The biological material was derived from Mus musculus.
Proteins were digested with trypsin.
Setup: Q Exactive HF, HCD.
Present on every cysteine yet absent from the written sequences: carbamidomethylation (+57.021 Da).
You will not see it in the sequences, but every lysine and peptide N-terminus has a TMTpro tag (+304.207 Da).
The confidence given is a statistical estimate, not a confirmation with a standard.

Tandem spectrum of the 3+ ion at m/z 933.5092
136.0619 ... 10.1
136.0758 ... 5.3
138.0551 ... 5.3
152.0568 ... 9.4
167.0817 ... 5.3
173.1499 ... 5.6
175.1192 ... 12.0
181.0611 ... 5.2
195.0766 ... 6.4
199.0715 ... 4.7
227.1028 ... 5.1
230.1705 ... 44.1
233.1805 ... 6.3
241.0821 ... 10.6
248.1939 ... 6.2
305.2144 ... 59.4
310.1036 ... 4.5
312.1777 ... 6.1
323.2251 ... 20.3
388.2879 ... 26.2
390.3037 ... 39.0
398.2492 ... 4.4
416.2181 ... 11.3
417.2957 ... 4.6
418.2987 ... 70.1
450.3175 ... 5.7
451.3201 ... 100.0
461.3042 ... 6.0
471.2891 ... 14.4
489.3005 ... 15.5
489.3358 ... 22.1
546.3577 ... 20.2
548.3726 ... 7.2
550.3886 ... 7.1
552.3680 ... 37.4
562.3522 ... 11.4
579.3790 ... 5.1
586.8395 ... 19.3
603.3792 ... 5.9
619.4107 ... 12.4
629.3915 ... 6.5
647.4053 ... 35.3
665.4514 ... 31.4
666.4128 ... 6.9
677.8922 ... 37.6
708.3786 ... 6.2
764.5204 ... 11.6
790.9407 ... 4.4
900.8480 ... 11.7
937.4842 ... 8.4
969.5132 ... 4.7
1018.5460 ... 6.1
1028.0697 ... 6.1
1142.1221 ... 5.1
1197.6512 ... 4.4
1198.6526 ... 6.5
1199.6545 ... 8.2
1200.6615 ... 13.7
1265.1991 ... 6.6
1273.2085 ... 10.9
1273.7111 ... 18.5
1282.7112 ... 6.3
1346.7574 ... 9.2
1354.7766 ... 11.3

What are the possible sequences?
IAGTPGTGGRLS[Phospho]PENNQVLTK
Estimated confidence: firm

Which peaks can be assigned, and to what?
y(1) = 451.3201, b(1) = 418.2987, cleaved tag = 305.2144, a(1) = 390.3037, b(12)-H3PO4^2 = 677.8922, y(2) = 552.3680, b(4) = 647.4053, y(3) = 665.4514, b(2) = 489.3358, b(3) = 546.3577, b(10)^2 = 586.8395, a(4) = 619.4107, parent-H3PO4^3 = 900.8480, y(4) = 764.5204, b(12)-H3PO4 = 1354.7766, y(9) = 1346.7574, b(4)-H2O = 629.3915, b(18)-H3PO4^2 = 1018.5460, y(20)-H3PO4^2 = 1142.1221, internal PE = 227.1028, b(14)-H3PO4^2 = 790.9407

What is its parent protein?
Transcription initiation factor TFIID subunit 12 (Taf12, Q8VE65), residues 40 to 60.

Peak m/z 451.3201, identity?
Ion: y(1). m/z: 451.3201. Corresponds to the last residue (K), charge 1+.

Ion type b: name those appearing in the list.
b1, b2, b3, b4 and b10.

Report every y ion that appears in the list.
y1, y2, y3, y4 and y9.